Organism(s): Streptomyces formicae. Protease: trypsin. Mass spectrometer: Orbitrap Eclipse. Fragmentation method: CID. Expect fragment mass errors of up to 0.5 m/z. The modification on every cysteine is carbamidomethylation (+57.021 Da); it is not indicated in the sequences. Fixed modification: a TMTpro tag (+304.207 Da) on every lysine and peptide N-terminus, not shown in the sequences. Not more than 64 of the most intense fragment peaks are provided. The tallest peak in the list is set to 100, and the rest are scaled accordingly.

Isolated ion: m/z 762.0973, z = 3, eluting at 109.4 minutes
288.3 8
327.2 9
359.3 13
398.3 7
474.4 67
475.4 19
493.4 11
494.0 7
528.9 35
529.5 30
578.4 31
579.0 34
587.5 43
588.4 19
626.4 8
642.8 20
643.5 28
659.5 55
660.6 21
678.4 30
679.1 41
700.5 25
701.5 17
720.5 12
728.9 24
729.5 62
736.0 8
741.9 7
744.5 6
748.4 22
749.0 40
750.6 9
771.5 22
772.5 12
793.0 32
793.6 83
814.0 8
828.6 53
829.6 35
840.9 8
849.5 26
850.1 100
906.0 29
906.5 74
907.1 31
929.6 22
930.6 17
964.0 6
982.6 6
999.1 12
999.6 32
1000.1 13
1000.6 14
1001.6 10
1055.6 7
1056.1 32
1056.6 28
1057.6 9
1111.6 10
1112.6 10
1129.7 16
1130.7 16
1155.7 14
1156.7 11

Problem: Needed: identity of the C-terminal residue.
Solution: It is arginine (R).

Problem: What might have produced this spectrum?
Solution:
1. ALGLPNDAVEATGALLDALR [99%]

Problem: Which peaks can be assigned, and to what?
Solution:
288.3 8 y2
327.2 9 unassigned
359.3 13 y3
398.3 7 unassigned
474.4 67 y4
475.4 19 y4 isotope
493.4 11 unassigned
494.0 7 unassigned
528.9 35 unassigned
529.5 30 unassigned
578.4 31 unassigned
579.0 34 unassigned
587.5 43 y5
588.4 19 y5 isotope
626.4 8 unassigned
642.8 20 unassigned
643.5 28 unassigned
659.5 55 b4
660.6 21 b4 isotope
678.4 30 b11++
679.1 41 unassigned
700.5 25 y6
701.5 17 unassigned
720.5 12 unassigned
728.9 24 b12++
729.5 62 unassigned
736.0 8 unassigned
741.9 7 unassigned
744.5 6 unassigned
748.4 22 unassigned
749.0 40 unassigned
750.6 9 unassigned
771.5 22 y7
772.5 12 y7 isotope
793.0 32 b14++
793.6 83 unassigned
814.0 8 unassigned
828.6 53 y8
829.6 35 y8 isotope
840.9 8 unassigned
849.5 26 b15++
850.1 100 unassigned
906.0 29 b16++
906.5 74 unassigned
907.1 31 unassigned
929.6 22 y9
930.6 17 y9 isotope
964.0 6 b17++
982.6 6 y10-H2O
999.1 12 b18++
999.6 32 unassigned
1000.1 13 unassigned
1000.6 14 unassigned
1001.6 10 unassigned
1055.6 7 b19++
1056.1 32 unassigned
1056.6 28 b8
1057.6 9 b8 isotope
1111.6 10 y11-H2O
1112.6 10 unassigned
1129.7 16 y11
1130.7 16 unassigned
1155.7 14 b9
1156.7 11 b9 isotope

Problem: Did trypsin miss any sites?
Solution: None were missed.

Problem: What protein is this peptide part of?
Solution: Transcription regulator [contains diacylglycerol kinase catalytic domain] (KY5_5369c, A0A291QFT3), residues 102 to 121.

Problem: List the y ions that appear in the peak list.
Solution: y2, y3, y4, y5, y6, y7, y8, y9 and y11.